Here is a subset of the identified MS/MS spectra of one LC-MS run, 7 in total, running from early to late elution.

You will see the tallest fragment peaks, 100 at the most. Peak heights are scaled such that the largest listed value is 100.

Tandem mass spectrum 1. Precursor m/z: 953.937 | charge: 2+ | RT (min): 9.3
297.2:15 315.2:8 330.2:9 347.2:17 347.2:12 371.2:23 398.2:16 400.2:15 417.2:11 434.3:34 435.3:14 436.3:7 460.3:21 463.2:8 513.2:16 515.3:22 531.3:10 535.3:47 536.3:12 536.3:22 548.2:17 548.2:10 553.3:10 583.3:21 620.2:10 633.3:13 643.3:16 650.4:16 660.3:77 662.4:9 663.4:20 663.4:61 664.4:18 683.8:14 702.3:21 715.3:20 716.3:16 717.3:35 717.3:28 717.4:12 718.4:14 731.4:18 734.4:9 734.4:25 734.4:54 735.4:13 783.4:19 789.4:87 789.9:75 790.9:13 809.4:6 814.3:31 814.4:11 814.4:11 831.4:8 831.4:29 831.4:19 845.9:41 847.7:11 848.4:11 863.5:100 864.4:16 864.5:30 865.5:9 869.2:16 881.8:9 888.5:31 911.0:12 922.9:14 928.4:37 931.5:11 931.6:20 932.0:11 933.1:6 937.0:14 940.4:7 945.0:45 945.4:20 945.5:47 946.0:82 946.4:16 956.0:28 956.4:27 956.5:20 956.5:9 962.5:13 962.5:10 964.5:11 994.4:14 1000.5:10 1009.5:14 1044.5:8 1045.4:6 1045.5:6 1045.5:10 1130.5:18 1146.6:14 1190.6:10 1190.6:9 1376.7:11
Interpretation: SELSNEGNNVEAQTSTAR [confident]
Chemical formula: C74H123N25O34; Bonds covered: 14 of 17; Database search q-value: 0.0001; From protein: Serine/threonine-protein kinase KIN4 (KIN4, Q01919); Organism: Saccharomyces cerevisiae; Measured neutral mass: 1905.859 Da; Order not fixed by the main ion series: S1-E2, T16-R18
Annotated peaks: y3 at 347.2, y4 at 434.3, y5 at 535.3, y6 at 663.4, y7 at 734.4, y8 at 863.5, y9 at 962.5, y11 at 1190.6, y13 at 1376.7, y15 2+ at 789.4, y16 2+ at 845.9, b3 at 330.2, b4 at 417.2, b5 at 531.3, b6 at 660.3, b7 at 717.3, b8 at 831.4, b9 at 945.4, b10 at 1044.5, b5-H2O at 513.2, b6-NH3 at 643.3, b8-NH3 at 814.3, b9-NH3 at 928.4, p-H2O 2+ at 945.0, y4 13C at 435.3, y5 13C at 536.3, y6 13C at 664.4, y7 13C at 735.4, y8 13C at 864.4, b10 13C at 1045.4

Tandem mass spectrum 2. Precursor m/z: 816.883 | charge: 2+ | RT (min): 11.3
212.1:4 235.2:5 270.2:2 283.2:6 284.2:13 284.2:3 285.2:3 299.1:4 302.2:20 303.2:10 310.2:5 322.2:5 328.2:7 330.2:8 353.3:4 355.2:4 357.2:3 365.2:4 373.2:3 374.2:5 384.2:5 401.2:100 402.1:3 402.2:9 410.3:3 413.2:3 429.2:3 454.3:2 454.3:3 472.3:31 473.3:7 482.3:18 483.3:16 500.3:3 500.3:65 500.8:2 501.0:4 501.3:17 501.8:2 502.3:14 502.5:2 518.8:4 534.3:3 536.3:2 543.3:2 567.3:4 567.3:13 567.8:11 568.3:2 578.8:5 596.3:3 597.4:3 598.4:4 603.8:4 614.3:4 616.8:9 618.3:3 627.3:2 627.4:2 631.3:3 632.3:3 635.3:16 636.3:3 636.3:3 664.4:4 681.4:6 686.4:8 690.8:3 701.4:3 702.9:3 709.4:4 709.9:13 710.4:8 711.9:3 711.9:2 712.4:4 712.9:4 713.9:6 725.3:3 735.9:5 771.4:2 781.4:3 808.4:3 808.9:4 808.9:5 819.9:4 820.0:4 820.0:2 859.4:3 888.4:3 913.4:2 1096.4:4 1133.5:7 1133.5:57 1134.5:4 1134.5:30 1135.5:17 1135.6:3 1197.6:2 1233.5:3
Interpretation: ATEVVPSSNIDDEEK [confident]
Chemical formula: C67H109N17O30; Bonds covered: 6 of 14; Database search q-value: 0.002; From protein: Putative uncharacterized protein YOR186W (YOR186W, Q08560); Organism: Saccharomyces cerevisiae; Measured neutral mass: 1631.751 Da; Order not fixed by the main ion series: A1-E3, N9-I10, D11-K15
Annotated peaks: y5 at 635.3, y10 at 1133.5, y10 2+ at 567.3, y11 2+ at 616.8, b3 at 302.2, b4 at 401.2, b5 at 500.3, b6 at 597.4, b8 at 771.4, y5-NH3 at 618.3, b3-H2O at 284.2, b5-H2O at 482.3, a4 at 373.2, a5 at 472.3, b4 13C at 402.1, y5 13C at 636.3, y10 13C at 1134.5

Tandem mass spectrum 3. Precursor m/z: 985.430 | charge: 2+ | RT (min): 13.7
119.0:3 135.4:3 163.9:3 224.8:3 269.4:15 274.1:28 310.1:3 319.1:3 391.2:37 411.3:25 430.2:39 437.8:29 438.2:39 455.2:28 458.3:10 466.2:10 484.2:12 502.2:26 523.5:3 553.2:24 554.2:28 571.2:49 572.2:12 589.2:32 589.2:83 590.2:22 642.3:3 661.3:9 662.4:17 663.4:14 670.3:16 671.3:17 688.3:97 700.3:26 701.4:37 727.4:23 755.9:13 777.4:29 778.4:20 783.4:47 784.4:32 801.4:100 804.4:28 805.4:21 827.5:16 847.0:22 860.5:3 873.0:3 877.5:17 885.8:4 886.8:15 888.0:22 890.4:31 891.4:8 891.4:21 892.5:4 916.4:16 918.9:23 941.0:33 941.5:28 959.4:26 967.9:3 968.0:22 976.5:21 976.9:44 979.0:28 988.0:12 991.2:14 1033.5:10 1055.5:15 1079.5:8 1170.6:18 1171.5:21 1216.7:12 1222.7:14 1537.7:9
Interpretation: SEGEGEVIDYNDDESLAK [confident]
Chemical formula: C81H124N20O37; Bonds covered: 10 of 17; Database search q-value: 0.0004; From protein: Cold sensitive U2 snRNA suppressor 2 (CUS2, P53830); Organism: Saccharomyces cerevisiae; Measured neutral mass: 1968.845 Da; Order not fixed by the main ion series: S1-E2, E4-G5, D13-K18
Annotated peaks: y6 at 662.4, y7 at 777.4, y8 at 891.4, y13 2+ at 755.9, y16 2+ at 877.5, b3 at 274.1, b6 at 589.2, b7 at 688.3, b8 at 801.4, b9 at 916.4, b10 at 1079.5, b6-H2O at 571.2, b7-H2O at 670.3, b7-NH3 at 671.3, b8-H2O at 783.4, p-H2O 2+ at 976.5, b6-H2O 13C at 572.2, b6 13C at 590.2, y8 13C at 892.5

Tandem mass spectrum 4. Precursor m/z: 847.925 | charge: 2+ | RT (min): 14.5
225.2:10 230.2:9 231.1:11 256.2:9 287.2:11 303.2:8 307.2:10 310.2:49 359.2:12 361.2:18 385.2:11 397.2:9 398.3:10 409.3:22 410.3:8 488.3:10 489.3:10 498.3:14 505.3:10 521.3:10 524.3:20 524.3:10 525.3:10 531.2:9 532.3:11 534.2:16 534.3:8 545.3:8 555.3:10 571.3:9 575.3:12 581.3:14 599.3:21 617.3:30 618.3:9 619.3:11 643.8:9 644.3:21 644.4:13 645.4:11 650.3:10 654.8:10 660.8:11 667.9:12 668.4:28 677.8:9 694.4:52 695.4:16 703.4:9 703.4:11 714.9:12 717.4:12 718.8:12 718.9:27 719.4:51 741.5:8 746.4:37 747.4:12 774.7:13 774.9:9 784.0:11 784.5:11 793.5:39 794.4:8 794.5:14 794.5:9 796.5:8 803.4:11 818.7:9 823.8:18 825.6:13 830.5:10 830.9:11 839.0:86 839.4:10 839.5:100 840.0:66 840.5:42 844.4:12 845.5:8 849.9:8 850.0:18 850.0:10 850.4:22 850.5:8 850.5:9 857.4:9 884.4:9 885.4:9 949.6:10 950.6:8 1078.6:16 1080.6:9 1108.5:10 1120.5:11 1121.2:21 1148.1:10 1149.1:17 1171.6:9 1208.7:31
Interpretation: EETKEEGVVGLDVYK [confident]
Chemical formula: C74H119N17O28; Bonds covered: 11 of 14; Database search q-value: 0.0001; From protein: ATP-dependent bile acid permease (YBT1, P32386); Organism: Saccharomyces cerevisiae; Measured neutral mass: 1693.835 Da; Order not fixed by the main ion series: G10-L11, Y14-K15
Annotated peaks: y2 at 310.2, y3 at 409.3, y4 at 524.3, y6 at 694.4, y7 at 793.5, y7 2+ at 397.2, y9 at 949.6, y10 at 1078.6, y12 2+ at 668.4, y13 2+ at 718.9, b4 at 488.3, b5 at 617.3, b6 at 746.4, b7 at 803.4, b11 at 1171.6, b5-H2O at 599.3, a2 at 231.1, p-H2O 2+ at 839.0, y3 13C at 410.3, b5 13C at 618.3, y6 13C at 695.4, b6 13C at 747.4, y7 13C at 794.4

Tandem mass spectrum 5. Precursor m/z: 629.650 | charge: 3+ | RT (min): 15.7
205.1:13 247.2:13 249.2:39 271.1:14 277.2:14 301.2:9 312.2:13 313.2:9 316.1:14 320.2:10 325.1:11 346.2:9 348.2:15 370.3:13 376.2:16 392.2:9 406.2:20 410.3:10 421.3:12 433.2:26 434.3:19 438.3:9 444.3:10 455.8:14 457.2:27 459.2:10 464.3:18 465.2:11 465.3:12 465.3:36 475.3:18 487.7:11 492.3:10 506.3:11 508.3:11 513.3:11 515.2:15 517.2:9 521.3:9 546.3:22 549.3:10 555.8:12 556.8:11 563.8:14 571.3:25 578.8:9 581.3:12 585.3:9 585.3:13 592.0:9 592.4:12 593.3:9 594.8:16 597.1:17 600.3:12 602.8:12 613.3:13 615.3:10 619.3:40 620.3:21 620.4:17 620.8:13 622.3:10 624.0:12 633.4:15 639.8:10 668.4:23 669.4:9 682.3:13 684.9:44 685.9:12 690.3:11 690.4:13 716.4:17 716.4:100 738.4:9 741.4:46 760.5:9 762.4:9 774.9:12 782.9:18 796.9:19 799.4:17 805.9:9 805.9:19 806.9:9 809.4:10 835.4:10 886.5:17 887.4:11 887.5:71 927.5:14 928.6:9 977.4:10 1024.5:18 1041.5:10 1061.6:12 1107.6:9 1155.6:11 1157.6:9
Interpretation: IYEINVNENNIHTWK [confident]
Chemical formula: C85H127N23O26; Bonds covered: 8 of 14; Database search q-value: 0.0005; From protein: Phosphatase DCR2 (DCR2, Q05924); Organism: Saccharomyces cerevisiae; Measured neutral mass: 1885.928 Da; Order not fixed by the main ion series: E8-I11, H12-K15
Annotated peaks: y4 at 571.3, y8 at 1041.5, y8 2+ at 521.3, y9 at 1155.6, y11 2+ at 684.9, y12 2+ at 741.4, y13 2+ at 805.9, y14 2+ at 887.5, b2 at 277.2, b3 at 406.2, b5 at 633.4, b5-H2O at 615.3, a2 at 249.2

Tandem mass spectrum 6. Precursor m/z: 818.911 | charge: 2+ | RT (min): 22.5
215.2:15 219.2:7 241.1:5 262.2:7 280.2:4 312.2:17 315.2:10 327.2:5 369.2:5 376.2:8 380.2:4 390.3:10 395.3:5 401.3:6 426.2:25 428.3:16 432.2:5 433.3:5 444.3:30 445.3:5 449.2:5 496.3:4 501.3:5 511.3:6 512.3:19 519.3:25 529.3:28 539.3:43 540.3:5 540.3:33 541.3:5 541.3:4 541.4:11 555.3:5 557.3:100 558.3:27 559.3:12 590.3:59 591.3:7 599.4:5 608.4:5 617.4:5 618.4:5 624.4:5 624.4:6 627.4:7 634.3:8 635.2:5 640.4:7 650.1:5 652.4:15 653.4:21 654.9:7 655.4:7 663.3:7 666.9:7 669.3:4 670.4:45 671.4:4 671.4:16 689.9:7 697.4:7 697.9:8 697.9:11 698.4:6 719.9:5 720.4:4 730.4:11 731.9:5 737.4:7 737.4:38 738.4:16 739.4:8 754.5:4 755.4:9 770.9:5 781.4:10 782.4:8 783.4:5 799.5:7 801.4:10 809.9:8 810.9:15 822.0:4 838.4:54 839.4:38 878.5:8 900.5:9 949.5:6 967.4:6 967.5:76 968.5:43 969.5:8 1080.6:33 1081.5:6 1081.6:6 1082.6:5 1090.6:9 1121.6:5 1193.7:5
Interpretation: ELSNLIETFAEQSR [confident]
Chemical formula: C70H113N19O26; Bonds covered: 11 of 13; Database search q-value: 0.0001; From protein: Syntaxin VAM3 (VAM3, Q12241); Organism: Saccharomyces cerevisiae; Measured neutral mass: 1635.807 Da; Order not fixed by the main ion series: S3-N4, S13-R14
Annotated peaks: y2 at 262.2, y3 at 390.3, y4 at 519.3, y5 at 590.3, y6 at 737.4, y7 at 838.4, y8 at 967.5, y9 at 1080.6, y10 at 1193.7, y12 2+ at 697.9, y13 2+ at 754.5, b4 at 444.3, b5 at 557.3, b6 at 670.4, b7 at 799.5, b8 at 900.5, y4-H2O at 501.3, y6-NH3 at 720.4, y8-H2O at 949.5, b3-H2O at 312.2, b4-H2O at 426.2, b5-H2O at 539.3, b6-H2O at 652.4, b6-NH3 at 653.4, b7-H2O at 781.4, a2 at 215.2, a5 at 529.3, b4 13C at 445.3, b5 13C at 558.3, y5 13C at 591.3, b6 13C at 671.4, y6 13C at 738.4, y7 13C at 839.4, y8 13C at 968.5, y9 13C at 1081.5

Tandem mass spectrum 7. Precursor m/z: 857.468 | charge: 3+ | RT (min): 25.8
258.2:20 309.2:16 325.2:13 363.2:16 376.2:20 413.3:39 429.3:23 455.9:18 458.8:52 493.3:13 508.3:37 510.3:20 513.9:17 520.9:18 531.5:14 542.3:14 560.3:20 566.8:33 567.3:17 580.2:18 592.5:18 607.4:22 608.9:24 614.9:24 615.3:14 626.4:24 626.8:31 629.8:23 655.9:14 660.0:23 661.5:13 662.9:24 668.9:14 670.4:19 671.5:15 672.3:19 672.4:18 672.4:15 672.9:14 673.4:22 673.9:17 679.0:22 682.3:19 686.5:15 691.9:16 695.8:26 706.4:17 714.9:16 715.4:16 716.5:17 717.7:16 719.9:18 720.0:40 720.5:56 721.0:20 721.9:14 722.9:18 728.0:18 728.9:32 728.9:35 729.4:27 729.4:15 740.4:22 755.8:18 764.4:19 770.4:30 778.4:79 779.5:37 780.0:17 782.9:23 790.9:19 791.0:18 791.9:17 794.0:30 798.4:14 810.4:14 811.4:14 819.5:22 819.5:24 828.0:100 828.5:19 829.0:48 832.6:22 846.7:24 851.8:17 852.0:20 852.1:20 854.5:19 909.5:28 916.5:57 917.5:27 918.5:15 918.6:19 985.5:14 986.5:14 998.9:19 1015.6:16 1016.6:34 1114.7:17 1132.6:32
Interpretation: KLTDDIGNQFPNIVVPSFDILPK [probable]
Chemical formula: C119H188N28O35; Bonds covered: 9 of 22; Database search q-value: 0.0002; From protein: Uncharacterized protein YML020W (YML020W, Q03722); Organism: Saccharomyces cerevisiae; Measured neutral mass: 2569.382 Da; Order not fixed by the main ion series: K1-I6, G7-Q9, S17-K23
Annotated peaks: y7 at 819.5, y8 at 916.5, y8 2+ at 458.8, y9 at 1015.6, y9 2+ at 508.3, y13 2+ at 720.0, b6 at 686.5, b9 at 985.5, b10 at 1132.6, b10 2+ at 566.8, b11 2+ at 615.3, b12 2+ at 672.3, b13 2+ at 728.9, b14 2+ at 778.4, b15 2+ at 828.0, b3-H2O at 325.2, y10 or y20 2+ at 1114.7, y8 13C at 917.5

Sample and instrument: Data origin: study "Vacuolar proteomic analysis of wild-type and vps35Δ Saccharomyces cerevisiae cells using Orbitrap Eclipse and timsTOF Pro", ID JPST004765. Sampled organism(s): Saccharomyces cerevisiae. Label-free proteomics of vacuoles isolated from wild-type and vps35Δ (retromer-deficient) Saccharomyces cerevisiae BY4741 cells harvested at stationary phase. The aim is to identify retromer cargoes that accumulate on vacuoles when retromer fails and that promote vacuolar membrane curvature linked to lipid droplet degradation. Enzyme: trypsin. The fragment scans are low resolution (about ±0.5 m/z).